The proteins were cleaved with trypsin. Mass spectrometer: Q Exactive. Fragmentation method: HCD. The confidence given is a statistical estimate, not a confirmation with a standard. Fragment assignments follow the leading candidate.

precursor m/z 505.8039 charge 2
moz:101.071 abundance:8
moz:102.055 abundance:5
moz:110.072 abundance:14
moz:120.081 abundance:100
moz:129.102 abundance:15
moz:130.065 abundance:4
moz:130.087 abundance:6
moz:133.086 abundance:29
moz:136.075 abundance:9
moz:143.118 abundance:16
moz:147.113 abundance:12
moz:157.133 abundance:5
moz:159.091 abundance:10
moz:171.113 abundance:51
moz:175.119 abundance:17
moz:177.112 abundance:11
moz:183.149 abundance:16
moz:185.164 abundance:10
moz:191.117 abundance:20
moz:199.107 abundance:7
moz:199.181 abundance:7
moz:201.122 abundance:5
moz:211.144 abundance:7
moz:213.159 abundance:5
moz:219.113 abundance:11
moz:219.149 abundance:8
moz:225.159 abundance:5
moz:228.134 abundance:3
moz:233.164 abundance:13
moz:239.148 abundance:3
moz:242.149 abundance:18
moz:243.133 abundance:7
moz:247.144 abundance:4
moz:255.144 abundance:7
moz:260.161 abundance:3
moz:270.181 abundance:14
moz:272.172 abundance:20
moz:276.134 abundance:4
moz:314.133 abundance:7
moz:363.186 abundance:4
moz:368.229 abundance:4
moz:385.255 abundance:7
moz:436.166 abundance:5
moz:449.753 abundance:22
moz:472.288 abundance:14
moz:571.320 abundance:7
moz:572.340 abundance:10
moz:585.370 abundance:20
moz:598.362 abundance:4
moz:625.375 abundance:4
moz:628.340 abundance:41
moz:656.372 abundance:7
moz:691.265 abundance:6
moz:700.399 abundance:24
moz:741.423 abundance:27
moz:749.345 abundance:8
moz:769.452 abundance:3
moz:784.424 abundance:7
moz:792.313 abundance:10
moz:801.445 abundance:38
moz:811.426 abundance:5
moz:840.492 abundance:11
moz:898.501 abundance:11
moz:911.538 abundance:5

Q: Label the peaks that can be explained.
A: 175.119 is y1 +R; 272.172 is y2 +P; 571.320 is y5 +GLE; 628.340 is y6 +G; 741.423 is y7 +L; 840.492 is y8 +V; 911.538 is y9 +A; 171.113 is b2 +VA; 270.181 is b3 +V; 255.144 is y2-NH3; 143.118 is a2; 228.134 is LGG internal; 102.055 is immonium E

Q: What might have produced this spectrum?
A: VAVLGGLEPR
Estimated confidence: 0.90
Not ruled out: VAALGLVPDR (0.05)

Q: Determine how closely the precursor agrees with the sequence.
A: Calculation gives m/z 505.8033, hence an error of +1.2 ppm.